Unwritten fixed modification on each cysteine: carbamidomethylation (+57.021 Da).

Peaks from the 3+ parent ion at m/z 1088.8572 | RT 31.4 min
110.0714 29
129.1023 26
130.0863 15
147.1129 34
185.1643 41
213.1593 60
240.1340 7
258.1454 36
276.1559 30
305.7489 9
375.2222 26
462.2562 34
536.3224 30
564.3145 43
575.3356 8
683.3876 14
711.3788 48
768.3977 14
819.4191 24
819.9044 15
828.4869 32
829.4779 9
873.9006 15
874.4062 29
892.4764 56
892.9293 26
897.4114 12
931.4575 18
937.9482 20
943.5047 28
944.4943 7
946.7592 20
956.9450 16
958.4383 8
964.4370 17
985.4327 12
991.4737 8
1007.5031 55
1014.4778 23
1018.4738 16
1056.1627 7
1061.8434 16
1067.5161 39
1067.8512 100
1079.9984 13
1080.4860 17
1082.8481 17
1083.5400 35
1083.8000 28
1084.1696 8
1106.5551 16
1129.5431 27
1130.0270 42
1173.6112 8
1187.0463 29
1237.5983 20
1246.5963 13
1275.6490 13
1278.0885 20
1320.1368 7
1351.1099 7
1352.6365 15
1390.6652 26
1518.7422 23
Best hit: VLVDHFGYTKDDKHEQDMVN(deam)GIM(ox)LSVEK, probability 99%
Formula: C142H222N36O48S2
Calculated monoisotopic mass: 3263.5479 Da
Precursor error: +0.6 ppm
Matched intensity: 75%
Neutral mass: 3263.550 Da
Fragment ions: precursor-CH4SO³⁺+i at 1067.8512 | b2 at 213.1593 | y8 at 892.4764 | y9 at 1007.5031 | b6 at 711.3788 | b5 at 564.3145 | a2 at 185.1643 | precursor-CH4SO³⁺ at 1067.5161 | y2-H2O at 258.1454 | y4 at 462.2562 | y1 at 147.1129 | y2 at 276.1559 | b20²⁺ at 1187.0463 | imm(H) at 110.0714 | y15²⁺+i at 874.4062 | y9-CH4SO at 943.5047 | b19²⁺ at 1129.5431 | b12 at 1390.6652 | b15²⁺ at 892.9293 | y3 at 375.2222 | y1-H2O at 129.1023 | b14-H2O²⁺ at 819.4191 | b13 at 1518.7422 | b17²⁺ at 1014.4778 | y16²⁺ at 937.9482 | y11 at 1237.5983 | b8 at 931.4575 | precursor-H2O³⁺ at 1082.8481 | b16²⁺ at 956.9450 | y10 at 1106.5551 | y1-NH3 at 130.0863 | b14-NH3²⁺ at 819.9044 | y15²⁺ at 873.9006 | y12 at 1352.6365 | a6 at 683.3876 | b7 at 768.3977 | b11 at 1275.6490 | b18²⁺ at 1079.9984 | y5 at 575.3356 | y11-CH4SO at 1173.6112 | y23²⁺ at 1351.1099

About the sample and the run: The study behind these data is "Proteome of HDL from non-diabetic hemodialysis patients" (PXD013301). Organism of origin: Homo sapiens. Sample details: material: HDL from plasma; clinical group: hemodialysis, non-diabetic. Proteins were digested with trypsin. MS instrument: Q Exactive.